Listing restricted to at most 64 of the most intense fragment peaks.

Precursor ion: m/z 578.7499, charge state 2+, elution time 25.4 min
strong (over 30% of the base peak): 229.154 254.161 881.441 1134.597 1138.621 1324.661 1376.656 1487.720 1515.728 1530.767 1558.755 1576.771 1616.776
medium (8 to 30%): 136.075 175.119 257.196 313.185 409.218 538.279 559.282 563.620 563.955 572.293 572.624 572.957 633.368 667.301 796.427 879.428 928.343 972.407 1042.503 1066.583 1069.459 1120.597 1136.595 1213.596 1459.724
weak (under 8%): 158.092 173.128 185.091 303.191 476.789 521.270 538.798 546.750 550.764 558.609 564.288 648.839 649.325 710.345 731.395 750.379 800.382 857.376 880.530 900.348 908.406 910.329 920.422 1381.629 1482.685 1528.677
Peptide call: SPDM[Oxidation]NETHPL
Probability correct: 0.90
Calculated monoisotopic mass: 1155.4866 Da; Precursor mass error: -1.2 ppm; Bonds covered: 5 of 9; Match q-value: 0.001; Organism: Homo sapiens; Order taken from the database: N5-H8, P9-L10
What each peak is: 185.091 -> b(2), 229.154 -> y(2), 546.750 -> precursor-CH4SO++, 710.345 -> y(6), 857.376 -> y(7), 900.348 -> a(8), 908.406 -> y(8)-CH4SO, 910.329 -> b(8)-H2O, 928.343 -> b(8), 972.407 -> y(8), 1069.459 -> y(9)

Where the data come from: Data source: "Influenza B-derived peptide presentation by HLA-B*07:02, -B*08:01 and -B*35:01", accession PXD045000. The sample analysed here came from Homo sapiens. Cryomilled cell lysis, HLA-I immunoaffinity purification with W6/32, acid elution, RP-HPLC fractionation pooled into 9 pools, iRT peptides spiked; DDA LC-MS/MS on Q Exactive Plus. Experimental condition: strain: C1R.B*07:02; material: B-lymphoblastoid cells; genotype: transfected with HLA-B*07:02; treatment: uninfected; extract: HLA class I peptides immunopurified with W6/32 antibody; fraction: pool 1. Protease digestion: not performed.